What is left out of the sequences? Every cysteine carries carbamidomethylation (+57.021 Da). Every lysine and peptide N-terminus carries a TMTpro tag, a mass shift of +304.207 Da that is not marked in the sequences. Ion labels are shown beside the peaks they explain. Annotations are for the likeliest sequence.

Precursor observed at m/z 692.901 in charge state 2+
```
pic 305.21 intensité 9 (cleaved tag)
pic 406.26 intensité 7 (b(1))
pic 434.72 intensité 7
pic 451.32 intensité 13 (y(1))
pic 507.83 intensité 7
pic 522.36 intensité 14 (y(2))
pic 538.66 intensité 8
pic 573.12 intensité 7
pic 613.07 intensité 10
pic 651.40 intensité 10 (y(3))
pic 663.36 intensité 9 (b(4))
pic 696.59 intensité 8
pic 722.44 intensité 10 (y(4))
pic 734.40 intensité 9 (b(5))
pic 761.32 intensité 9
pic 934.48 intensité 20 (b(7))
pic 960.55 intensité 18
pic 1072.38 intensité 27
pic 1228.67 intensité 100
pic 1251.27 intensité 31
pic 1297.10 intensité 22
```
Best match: TEGAAEAK (prob. 99%)
Chemical formula: C47[13C]14H103N11[15N]4O20
Calculated monoisotopic mass: 1383.7855 Da
Share of listed intensity explained: 29%
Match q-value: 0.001
Observed mass: 1383.787 Da
Order taken from the database: E2-A4

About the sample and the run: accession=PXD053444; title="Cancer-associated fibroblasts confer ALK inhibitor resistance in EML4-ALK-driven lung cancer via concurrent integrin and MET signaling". Organism of origin: Homo sapiens. Recorded for this sample: run type: fraction series; extract: whole proteome (no phospho-enrichment); tmt channels: vehicle (DMSO) or ALK inhibitor (AL1), monoculture or coculture with fibroblasts, 4 replicates each; fraction: 08. The peptides come from proteins digested with trypsin. Mass spectrometer: Q Exactive.